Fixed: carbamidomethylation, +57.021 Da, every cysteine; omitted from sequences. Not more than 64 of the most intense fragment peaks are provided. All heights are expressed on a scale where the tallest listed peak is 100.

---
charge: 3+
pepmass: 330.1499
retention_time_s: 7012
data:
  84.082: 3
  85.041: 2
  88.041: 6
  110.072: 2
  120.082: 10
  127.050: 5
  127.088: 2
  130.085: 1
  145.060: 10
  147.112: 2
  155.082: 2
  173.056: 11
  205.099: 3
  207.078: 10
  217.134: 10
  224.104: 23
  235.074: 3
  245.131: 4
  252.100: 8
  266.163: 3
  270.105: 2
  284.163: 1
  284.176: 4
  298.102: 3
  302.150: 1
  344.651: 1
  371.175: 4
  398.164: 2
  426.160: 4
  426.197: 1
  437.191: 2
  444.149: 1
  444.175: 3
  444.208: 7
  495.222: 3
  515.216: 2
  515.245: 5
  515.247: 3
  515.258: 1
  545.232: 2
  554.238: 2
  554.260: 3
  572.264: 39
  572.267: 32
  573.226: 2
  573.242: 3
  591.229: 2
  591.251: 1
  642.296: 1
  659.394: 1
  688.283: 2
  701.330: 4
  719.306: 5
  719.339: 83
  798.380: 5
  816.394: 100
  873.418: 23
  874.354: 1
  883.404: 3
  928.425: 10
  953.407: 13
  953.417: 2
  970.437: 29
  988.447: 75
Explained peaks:
147.112 → y1+
284.176 → y2+
444.208 → y3+
515.245 → y4+
572.264 → y5+
719.339 → y6+
816.394 → y7+
873.418 → y8+
437.191 → y8++
173.056 → b2+
270.105 → b3+
545.232 → b6+
130.085 → y1-NH3+
266.163 → y2-H2O+
426.197 → y3-H2O+
252.100 → b3-H2O+
88.041 → a1+
145.060 → a2+
988.447 → parent+
127.088 → GP-CO internal
155.082 → GP internal
205.099 → FG internal
217.134 → PF-CO internal
245.131 → PF internal
298.102 → CH internal
302.150 → GPF internal
426.160 → GACH internal
84.082 → immonium K-NH3
110.072 → immonium H
120.082 → immonium F
Shortlist:
1. DGPFGACHK - 0.99
PTMs: only the fixed ones
Monoisotopic mass: 987.4233 Da
Backbone bonds with an ion: 8 of 8
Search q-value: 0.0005
Measured neutral mass: 987.428 Da
Order taken from the database: none

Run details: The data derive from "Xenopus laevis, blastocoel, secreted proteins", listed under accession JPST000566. This sample is of Xenopus laevis origin. Proteolytic enzyme: trypsin.